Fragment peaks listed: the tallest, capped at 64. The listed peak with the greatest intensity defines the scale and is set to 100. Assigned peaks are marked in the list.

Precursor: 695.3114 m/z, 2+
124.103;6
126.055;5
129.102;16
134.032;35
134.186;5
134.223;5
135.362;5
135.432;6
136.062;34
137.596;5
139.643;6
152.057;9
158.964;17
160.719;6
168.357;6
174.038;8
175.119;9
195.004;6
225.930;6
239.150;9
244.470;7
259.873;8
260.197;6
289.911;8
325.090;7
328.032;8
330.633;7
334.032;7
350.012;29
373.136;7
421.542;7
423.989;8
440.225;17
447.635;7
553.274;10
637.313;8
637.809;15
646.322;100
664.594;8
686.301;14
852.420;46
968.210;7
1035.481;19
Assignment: no confident match
Measured neutral mass: 1388.608 Da

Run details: Organisms in this study: Saccharomyces cerevisiae and Homo sapiens. Experimental condition: extract: phosphopeptides (Fe(III)-IMAC enrichment). Acquisition instrument: Orbitrap Fusion Lumos.